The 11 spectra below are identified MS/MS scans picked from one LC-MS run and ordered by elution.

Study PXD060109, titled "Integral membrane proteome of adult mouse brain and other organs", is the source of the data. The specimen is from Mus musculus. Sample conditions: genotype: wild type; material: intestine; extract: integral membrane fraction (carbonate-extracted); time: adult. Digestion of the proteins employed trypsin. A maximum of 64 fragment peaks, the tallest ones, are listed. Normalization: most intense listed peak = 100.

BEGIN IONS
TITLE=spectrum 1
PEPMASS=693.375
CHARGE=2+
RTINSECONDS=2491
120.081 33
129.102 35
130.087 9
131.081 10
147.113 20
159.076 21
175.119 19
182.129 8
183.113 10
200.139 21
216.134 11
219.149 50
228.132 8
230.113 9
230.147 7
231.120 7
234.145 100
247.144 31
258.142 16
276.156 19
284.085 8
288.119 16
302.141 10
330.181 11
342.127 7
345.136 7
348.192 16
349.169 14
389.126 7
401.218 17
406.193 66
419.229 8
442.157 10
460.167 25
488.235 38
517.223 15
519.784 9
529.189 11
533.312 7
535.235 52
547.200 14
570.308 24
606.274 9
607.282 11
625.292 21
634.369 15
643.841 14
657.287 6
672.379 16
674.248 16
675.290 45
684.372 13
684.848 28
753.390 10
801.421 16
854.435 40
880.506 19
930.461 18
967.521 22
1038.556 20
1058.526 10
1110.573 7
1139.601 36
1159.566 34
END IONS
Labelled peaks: y1 +K (147.11) | y2 +E (276.16) | y4 +PD (488.24) | y5 +H (625.29) | y6 +K (753.39) | y7 +T (854.44) | y8 +I (967.52) | y9 +A (1038.56) | y9(2+) (519.78) | y10 +T (1139.60) | y10(2+) (570.31) | y11(2+) +F (643.84) | b2 +VF (247.14) | b3 +T (348.19) | b4 +A (419.23) | y1-18 (129.10) | y1-17 (130.09) | y2-18 (258.14) | y5-18 (607.28) | b3-18 (330.18) | b4-18 (401.22) | b8-18 (880.51) | a2 (219.15) | p-18(2+) (684.37) | internal PDE (342.13) | F immonium (120.08)
Matches:
#1 VFTAITKHPDEK, high
Elemental formula: C63H100N16O19 | Explained intensity: 44% | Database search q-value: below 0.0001 | Protein: Ceramide synthase 6 (Cers6, Q8C172)

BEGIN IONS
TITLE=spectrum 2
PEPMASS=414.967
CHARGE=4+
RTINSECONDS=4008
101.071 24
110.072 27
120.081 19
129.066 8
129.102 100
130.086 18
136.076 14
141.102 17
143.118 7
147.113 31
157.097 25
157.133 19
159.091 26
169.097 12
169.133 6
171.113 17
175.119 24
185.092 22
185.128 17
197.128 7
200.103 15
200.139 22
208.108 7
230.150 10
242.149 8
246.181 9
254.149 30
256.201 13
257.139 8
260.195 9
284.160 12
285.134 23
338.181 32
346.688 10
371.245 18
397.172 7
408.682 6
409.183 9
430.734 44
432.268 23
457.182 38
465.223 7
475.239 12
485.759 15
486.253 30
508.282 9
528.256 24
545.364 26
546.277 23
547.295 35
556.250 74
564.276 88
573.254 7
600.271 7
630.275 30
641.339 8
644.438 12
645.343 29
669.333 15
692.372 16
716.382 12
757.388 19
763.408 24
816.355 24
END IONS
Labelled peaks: y1 +R (175.12) | y2 +Y (338.18) | y4 +PE (564.28) | y5 +K (692.37) | y5(2+) (346.69) | y6 +A (763.41) | y7(2+) +P (430.73) | b2 +HF (285.13) | b4 +GD (457.18) | b5 +V (556.25) | b6 +L (669.33) | b10(2+) (547.30) | y8-18(2+) (485.76) | y8-17(2+) (486.25) | a2 (257.14) | a5 (528.26) | a6 (641.34) | internal PA-28 (141.10) | internal PA (169.10) | internal AK (200.14) | Q immonium (101.07) | H immonium (110.07) | F immonium (120.08) | Y immonium (136.08)
Matches:
#1 HFGDVLQPAKPEYR, high
Elemental formula: C76H113N21O21 | Explained intensity: 48% | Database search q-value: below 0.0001 | Protein: Neutral ceramidase (Asah2, Q9JHE3)
Further peaks fit a co-eluting peptide: LGAALWGHTC(+57.02)R [z=3] - b2 (171.11) | b3 (242.15) | y4 (573.25) | y5 (630.28) | y6 (816.36)

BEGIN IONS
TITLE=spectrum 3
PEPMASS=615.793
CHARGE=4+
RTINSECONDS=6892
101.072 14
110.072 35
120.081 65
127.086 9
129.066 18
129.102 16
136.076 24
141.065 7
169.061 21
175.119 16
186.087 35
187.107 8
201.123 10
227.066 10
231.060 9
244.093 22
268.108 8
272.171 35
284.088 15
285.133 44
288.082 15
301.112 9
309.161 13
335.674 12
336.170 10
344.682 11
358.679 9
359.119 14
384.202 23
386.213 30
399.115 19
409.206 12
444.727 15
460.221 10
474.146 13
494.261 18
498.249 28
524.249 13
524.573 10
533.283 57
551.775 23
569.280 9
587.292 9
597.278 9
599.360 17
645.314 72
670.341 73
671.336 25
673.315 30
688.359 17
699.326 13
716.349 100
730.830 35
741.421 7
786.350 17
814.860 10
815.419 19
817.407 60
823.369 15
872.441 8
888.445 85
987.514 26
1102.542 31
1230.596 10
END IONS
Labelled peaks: y1 +R (175.12) | y2 +P (272.17) | y3 +N (386.21) | y4 +F (533.28) | y5 +H (670.34) | y5(2+) (335.67) | y6 +F (817.41) | y6(2+) (409.21) | y7 +A (888.45) | y7(2+) (444.73) | y8 +V (987.51) | y8(2+) (494.26) | y9 +D (1102.54) | y9(2+) (551.78) | y10(2+) +A (587.29) | y11 +G (1230.60) | y12(2+) +D (673.32) | y13(2+) +D (730.83) | y15(2+) +GQ (823.37) | b2 +FH (285.13) | b3 +V (384.20) | b4 +N (498.25) | b5 +F (645.31) | b6 +A (716.35) | b6(2+) (358.68) | b7 +V (815.42) | b8 +G (872.44) | y14-17(2+) (786.35) | y15-17(2+) (814.86) | b6-17 (699.33) | a6 (688.36) | internal GA (129.07) | internal GQ (186.09) | internal DD (231.06) | internal QD (244.09) | internal DDG (288.08) | internal GQD (301.11) | internal QDD (359.12) | Q immonium (101.07) | H immonium (110.07) | F immonium (120.08)
Matches:
#1 FHVNFAVGQDDGADVAFHFNPR, high
Elemental formula: C112H154N32O32 | Explained intensity: 80% | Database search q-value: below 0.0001

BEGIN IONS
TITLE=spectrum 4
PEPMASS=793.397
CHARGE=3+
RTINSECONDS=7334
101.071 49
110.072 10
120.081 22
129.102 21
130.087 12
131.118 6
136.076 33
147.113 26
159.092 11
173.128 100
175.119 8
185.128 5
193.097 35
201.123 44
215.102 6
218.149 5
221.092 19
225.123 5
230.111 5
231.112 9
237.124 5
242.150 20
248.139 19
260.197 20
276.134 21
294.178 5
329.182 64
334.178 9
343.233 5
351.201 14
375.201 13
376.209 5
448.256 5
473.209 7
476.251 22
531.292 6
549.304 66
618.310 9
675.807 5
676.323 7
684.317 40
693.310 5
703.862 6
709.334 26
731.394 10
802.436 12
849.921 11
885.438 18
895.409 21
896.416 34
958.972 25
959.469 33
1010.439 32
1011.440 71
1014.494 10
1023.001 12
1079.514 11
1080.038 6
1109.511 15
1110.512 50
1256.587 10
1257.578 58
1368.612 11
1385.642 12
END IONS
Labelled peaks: y1 +K (147.11) | y2 +L (260.20) | y5 +NED (618.31) | y6 +L (731.39) | y7 +A (802.44) | y12(2+) (703.86) | y14(2+) +YE (849.92) | y15(2+) +A (885.44) | y16(2+) +F (958.97) | y17(2+) +Q (1023.00) | b2 +GY (221.09) | b3 +L (334.18) | y1-18 (129.10) | y1-17 (130.09) | y17-17(2+) (1014.49) | a2 (193.10) | Q immonium (101.07) | F immonium (120.08) | Y immonium (136.08) | y16(2+) M+1 (959.47)
Matches:
#1 GYLQFAYEGRDYIALNEDLK, high
Elemental formula: C109H160N26O34 | Explained intensity: 30% | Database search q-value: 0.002

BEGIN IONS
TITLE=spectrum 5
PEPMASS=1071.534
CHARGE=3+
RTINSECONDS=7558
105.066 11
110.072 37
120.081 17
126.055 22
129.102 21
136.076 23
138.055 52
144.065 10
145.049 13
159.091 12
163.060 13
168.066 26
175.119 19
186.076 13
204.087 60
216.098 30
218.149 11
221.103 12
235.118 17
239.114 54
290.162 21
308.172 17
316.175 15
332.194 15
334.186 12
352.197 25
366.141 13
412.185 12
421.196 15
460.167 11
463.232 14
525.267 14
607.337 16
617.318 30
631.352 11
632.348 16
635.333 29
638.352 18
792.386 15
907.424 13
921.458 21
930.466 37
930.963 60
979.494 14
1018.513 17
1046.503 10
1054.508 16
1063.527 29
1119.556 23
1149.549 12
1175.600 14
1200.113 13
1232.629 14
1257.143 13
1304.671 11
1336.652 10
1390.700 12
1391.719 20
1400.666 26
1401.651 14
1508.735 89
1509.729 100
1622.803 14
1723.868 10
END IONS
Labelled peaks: y1 +R (175.12) | y5 (631.35) | y5(2+) (316.18) | y8 +NC(+57.02)I (1018.51) | y9 +T (1119.56) | y10 +L (1232.63) | y12 +SA (1390.70) | b2 +SQ (216.10) | b4 +ED (460.17) | y17-18(2+) (979.49) | H immonium (110.07)
Matches:
#1 SQEDLEIALTHKDDNISALTNC(+57.02)ITQLNR, fairly high
Elemental formula: C133H222N40O50S | Explained intensity: 14% | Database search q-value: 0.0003 | Protein: Transport and Golgi organization protein 1 homolog (Mia3, Q8BI84)

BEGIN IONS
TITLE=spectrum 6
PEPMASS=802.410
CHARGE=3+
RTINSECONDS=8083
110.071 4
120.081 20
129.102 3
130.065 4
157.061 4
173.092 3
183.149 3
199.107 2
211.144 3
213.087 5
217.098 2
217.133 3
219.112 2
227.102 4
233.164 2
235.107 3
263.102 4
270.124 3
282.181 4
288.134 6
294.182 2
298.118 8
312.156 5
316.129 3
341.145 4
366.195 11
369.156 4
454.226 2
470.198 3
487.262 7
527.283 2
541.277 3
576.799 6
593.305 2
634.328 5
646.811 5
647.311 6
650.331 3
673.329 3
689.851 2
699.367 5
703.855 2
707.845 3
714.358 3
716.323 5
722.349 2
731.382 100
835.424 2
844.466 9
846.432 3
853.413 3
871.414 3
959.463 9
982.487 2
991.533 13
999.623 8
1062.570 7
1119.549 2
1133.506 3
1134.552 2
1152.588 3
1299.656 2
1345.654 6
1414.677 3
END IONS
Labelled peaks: y5 (487.26) | y6 +F (634.33) | y7 +P (731.38) | y7(2+) (366.20) | y8 +I (844.47) | y9 +F (991.53) | y10 +A (1062.57) | b2 +FD (263.10) | b6 (716.32) | b10 (1133.51) | b13 +PLA (1414.68) | b13(2+) (707.85) | y7-17 (714.36) | a2 (235.11) | internal PL-28 (183.15) | internal PE-28 (199.11) | internal PL (211.14) | internal DP (213.09) | internal AF (219.11) | internal PE (227.10) | internal PLA (282.18) | internal PEN (341.15) | internal PENI (454.23) | F immonium (120.08)
Matches:
#1 FDPENIKDSSPLAFIPFSAGPR, fairly high
Elemental formula: C111H165N27O33 | Explained intensity: 61% | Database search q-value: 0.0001 | Protein: Leukotriene-B4 omega-hydroxylase 3 (Cyp4f14, Q9EP75)

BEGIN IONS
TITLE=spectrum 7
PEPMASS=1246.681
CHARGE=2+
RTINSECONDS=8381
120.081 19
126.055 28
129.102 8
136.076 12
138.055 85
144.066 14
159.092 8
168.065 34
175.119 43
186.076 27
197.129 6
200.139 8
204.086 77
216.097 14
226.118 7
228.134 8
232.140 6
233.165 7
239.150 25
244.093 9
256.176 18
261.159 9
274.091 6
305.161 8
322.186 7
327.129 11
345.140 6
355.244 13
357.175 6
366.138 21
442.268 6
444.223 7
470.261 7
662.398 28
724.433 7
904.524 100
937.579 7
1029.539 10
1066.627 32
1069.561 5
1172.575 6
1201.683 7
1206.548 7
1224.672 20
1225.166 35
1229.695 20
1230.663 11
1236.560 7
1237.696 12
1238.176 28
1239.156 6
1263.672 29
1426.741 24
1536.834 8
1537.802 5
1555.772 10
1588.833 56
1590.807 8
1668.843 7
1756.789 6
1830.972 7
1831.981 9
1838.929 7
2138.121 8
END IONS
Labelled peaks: y1 +R (175.12) | y2 +F (322.19) | y5 +NII (662.40) | y7 +LE (904.52) | y10 +PFD (1263.67) | y11 +Y (1426.74) | y12 +E (1555.77) | y13 +I (1668.84) | y18 (2138.12) | y18(2+) (1069.56) | b2 +VR (256.18) | b3 +V (355.24) | b9 (937.58) | b10 +E (1066.63) | b11 +Y (1229.70) | b14 +PFD (1588.83) | b16 +LE (1830.97) | b18(2+) +NI (1029.54) | y2-17 (305.16) | b2-17 (239.15) | p-18(2+) (1237.70) | p-17(2+) (1238.18) | internal VP (197.13) | internal NI-28 (200.14) | internal EN-28 (216.10) | internal NI (228.13) | internal IF-28 (233.17) | internal EN (244.09) | internal IF (261.16) | internal LEN (357.18) | internal LENI (470.26) | F immonium (120.08) | Y immonium (136.08) | b16 M+1 (1831.98)
Matches:
#1 VRVPTTGIIEYPFDLENIIFR, high
Elemental formula: C117H182N28O32 | Explained intensity: 55% | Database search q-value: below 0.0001

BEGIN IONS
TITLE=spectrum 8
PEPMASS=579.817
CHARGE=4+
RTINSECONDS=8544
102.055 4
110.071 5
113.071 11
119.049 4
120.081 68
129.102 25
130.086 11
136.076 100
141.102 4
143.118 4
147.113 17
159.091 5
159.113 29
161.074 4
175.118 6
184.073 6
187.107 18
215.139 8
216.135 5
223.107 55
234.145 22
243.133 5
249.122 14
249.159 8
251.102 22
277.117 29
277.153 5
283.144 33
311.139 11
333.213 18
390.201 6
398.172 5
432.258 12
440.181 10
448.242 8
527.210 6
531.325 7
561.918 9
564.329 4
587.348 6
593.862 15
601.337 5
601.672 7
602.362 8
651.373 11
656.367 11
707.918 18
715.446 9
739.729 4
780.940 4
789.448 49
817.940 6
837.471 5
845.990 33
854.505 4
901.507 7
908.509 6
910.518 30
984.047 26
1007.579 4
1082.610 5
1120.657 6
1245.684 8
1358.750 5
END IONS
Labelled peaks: y1 +K (147.11) | y2 +S (234.15) | y3 +V (333.21) | y4 +D (448.24) | y10(2+) (593.86) | y11(2+) +D (651.37) | y12(2+) +L (707.92) | y14(2+) +IY (845.99) | y14(3+) (564.33) | y15(2+) +E (910.52) | y16(2+) +F (984.05) | y16(3+) (656.37) | y18(3+) +SY (739.73) | b2 +VS (187.11) | y1-18 (129.10) | y1-17 (130.09) | y2-18 (216.14) | y13-17(2+) (780.94) | y14-17(2+) (837.47) | y15-18(2+) (901.51) | a2 (159.11) | internal EI-28 (215.14) | internal SY-28 (223.11) | internal EI (243.13) | internal FE-28 (249.12) | internal IY-28 (249.16) | internal SY (251.10) | internal FE (277.12) | internal IY (277.15) | internal YF-28 (283.14) | internal YF (311.14) | internal FEI (390.20) | internal SYF (398.17) | internal YFE (440.18) | internal SYFE (527.21) | E immonium (102.06) | F immonium (120.08) | Y immonium (136.08)
Matches:
#1 VSYFEIYLDKIRDLLDVSK, high
Elemental formula: C108H170N24O32 | Explained intensity: 78% | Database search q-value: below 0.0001

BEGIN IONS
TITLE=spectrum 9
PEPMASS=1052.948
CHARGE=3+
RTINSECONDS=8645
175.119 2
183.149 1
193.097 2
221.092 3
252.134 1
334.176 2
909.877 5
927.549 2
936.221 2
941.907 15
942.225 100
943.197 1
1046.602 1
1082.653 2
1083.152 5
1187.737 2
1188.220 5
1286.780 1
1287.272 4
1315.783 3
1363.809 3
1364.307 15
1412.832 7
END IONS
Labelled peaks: y1 +R (175.12) | y10 (1046.60) | y12 +LR (1315.78) | y20(2+) (1082.65) | y22(2+) +PL (1187.74) | y24(2+) +PT (1286.78) | y26(2+) +PG (1363.81) | b2 +GY (221.09) | b3 +L (334.18) | a2 (193.10) | y24(2+) M+1 (1287.27)
Matches:
#1 GYLPPGPTPLPLLGNLLQLRPGALYSGLLR, fairly high
Elemental formula: C149H242N38O37 | Explained intensity: 14% | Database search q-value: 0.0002 | Protein: Cytochrome P450 2S1 (Cyp2s1, Q9DBX6)

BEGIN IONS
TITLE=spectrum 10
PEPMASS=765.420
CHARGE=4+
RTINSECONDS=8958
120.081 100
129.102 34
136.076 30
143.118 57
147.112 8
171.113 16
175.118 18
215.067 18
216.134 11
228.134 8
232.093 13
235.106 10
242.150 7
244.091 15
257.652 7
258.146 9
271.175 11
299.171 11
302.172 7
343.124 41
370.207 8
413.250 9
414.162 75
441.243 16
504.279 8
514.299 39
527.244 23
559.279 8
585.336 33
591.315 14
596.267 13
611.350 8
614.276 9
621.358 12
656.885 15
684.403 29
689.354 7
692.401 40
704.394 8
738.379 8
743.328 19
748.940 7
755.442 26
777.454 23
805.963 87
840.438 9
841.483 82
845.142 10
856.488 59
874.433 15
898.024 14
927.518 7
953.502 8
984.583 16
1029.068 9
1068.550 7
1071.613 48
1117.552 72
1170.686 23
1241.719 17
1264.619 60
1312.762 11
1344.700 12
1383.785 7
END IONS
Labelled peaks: y1 +R (175.12) | y4 +PIE (514.30) | y4(2+) (257.65) | y5 +A (585.34) | y6 +V (684.40) | y7 +A (755.44) | y8 +T (856.49) | y9 +K (984.58) | y10 +S (1071.61) | y11 +V (1170.69) | y12 +A (1241.72) | y12(2+) (621.36) | y13 +A (1312.76) | y13(2+) (656.89) | y14 +A (1383.79) | y14(2+) (692.40) | y15(2+) +I (748.94) | y16(2+) +G (777.45) | y17(2+) +G (805.96) | y18(2+) +A (841.48) | y19(2+) +L (898.02) | y21(2+) +DF (1029.07) | b2 +(+42.01)-GD (215.07) | b3 +Q (343.12) | b4 +A (414.16) | b5 +L (527.24) | b6 +S (614.28) | b8 +FL (874.43) | b10 +KD (1117.55) | b10(2+) (559.28) | b11 +F (1264.62) | b12(2+) +L (689.35) | b6-18 (596.27) | b7-18 (743.33) | internal GI-28 (143.12) | internal GI (171.11) | internal SK (216.13) | internal GGI (228.13) | internal SF (235.11) | internal LAG (242.15) | internal DQ (244.09) | internal AVS (258.15) | internal LAGG (299.17) | internal FLKD (504.28) | F immonium (120.08)
Matches:
#1 (+42.01)-GDQALSFLKDFLAGGIAAAVSKTAVAPIER, high
Elemental formula: C138H224N36O42 | Explained intensity: 84% | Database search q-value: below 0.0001 | Protein: ADP/ATP translocase 1 (Slc25a4, P48962)

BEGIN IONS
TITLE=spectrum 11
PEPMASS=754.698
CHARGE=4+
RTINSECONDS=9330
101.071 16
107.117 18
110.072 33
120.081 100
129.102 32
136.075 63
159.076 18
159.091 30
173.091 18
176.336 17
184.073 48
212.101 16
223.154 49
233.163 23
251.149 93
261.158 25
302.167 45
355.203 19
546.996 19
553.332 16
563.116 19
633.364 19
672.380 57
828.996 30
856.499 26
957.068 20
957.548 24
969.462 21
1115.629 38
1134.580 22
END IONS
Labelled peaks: y3 +AHK (355.20) | y6 +GFL (672.38) | y8 +AL (856.50) | y9 +T (957.55) | y11 +SA (1115.63) | y16(2+) (829.00) | b2 +HL (251.15) | y1-18 (129.10) | a2 (223.15) | internal SA (159.08) | internal AT (173.09) | internal LF-28 (233.16) | internal LF (261.16) | H immonium (110.07) | F immonium (120.08)
Matches:
#1 HLPSVPGLLKLFGLTTILSATALGFLAHK, fairly high
Elemental formula: C144H235N35O35 | Explained intensity: 60% | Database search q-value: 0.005 | Protein: Amine oxidase [flavin-containing] B (Maob, Q8BW75)